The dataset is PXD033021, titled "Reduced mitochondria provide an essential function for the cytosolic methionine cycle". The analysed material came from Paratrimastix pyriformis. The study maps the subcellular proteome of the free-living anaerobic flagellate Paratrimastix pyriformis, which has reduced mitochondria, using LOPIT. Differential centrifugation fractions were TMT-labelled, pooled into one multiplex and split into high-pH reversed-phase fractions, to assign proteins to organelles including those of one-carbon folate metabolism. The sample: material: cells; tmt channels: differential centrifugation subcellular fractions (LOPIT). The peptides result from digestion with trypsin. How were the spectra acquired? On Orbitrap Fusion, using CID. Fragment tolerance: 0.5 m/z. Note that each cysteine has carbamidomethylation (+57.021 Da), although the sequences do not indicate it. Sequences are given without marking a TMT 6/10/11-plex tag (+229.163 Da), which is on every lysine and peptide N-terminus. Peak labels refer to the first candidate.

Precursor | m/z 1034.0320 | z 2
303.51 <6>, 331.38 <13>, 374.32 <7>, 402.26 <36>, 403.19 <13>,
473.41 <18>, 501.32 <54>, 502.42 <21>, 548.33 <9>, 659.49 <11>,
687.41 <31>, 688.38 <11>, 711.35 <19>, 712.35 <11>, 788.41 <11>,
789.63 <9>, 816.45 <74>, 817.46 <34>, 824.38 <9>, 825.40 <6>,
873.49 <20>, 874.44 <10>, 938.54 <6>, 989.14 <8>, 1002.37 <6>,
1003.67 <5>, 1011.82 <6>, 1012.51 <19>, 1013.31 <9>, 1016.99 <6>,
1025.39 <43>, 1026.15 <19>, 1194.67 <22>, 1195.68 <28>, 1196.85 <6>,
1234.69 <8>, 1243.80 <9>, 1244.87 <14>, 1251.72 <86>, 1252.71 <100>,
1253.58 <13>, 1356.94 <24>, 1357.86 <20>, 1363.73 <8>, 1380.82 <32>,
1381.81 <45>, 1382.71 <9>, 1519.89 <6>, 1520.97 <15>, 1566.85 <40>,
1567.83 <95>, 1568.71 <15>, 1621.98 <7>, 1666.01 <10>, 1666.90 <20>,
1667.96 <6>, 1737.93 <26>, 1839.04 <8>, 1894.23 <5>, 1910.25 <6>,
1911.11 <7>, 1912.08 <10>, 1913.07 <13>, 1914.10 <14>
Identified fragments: 331.38 [b1], 374.32 [a2], 402.26 [b2], 403.19 [b2+i], 473.41 [a3], 501.32 [b3], 502.42 [b3+i], 548.33 [y5], 659.49 [a4], 687.41 [b4], 688.38 [b4+i], 711.35 [y6], 712.35 [y6+i], 788.41 [a5], 816.45 [b5], 817.46 [b5+i], 824.38 [y7], 873.49 [b6], 874.44 [b6+i], 1025.39 [p-H2O²⁺], 1194.67 [y10], 1234.69 [y11-NH3], 1243.80 [b9], 1251.72 [y11], 1363.73 [y12-NH3], 1380.82 [y12], 1519.89 [b11], 1566.85 [y13], 1666.01 [y14]
Interpretation: TAVWEGPCLIYTNSAR (prob. 99%)
Formula: C89[13C]4H144N23[15N]O27S
Calculated monoisotopic mass: 2066.0458 Da
Mass error: +1.8 ppm
Explained intensity: 53%
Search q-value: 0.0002
From protein: Coatomer subunit beta' (PAPYR_10407, A0ABQ9YMM1)
Location: 709-724
Residues whose order the peaks leave open: P7-L9, T12-R16